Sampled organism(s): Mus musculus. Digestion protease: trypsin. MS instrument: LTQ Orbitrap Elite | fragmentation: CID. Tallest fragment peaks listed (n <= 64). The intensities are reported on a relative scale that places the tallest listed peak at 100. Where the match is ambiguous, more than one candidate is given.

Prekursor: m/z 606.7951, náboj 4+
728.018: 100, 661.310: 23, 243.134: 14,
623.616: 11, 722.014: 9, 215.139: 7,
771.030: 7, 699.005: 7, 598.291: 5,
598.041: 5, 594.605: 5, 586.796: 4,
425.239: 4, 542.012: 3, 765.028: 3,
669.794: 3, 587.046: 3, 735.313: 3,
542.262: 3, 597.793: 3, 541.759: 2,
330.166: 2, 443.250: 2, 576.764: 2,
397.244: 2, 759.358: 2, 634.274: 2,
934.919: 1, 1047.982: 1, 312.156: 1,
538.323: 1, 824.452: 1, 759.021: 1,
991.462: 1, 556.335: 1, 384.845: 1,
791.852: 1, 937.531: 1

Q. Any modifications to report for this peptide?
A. Modified: yes (carbamidomethylation on C16).

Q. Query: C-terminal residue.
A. R, arginine.

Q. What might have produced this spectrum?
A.
#1 LESIISGAALMADSSC(cam)TRDDRR [99%]

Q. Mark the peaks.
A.
y9(2+) 576.764
y9(3+) 384.845
y10(2+) 634.274
y11(2+) 669.794
y12(2+) 735.313
y13(2+) 791.852
y16(3+) 594.605
y17(2+) 934.919
y17(3+) 623.616
y18(2+) 991.462
y18(3+) 661.310
y19(3+) 699.005
y20(3+) 728.018
y21(3+) 771.030
b2 243.134
b3 330.166
b4 443.250
b5 556.335
b3-H2O 312.156
b4-H2O 425.239
b5-H2O 538.323
b9-H2O 824.452
b10-H2O 937.531
a2 215.139

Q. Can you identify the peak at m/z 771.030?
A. That peak, m/z 771.030, is y21(3+): the last 21 residues (ESIISGAALMADSSCTRDDRR), charge 3+.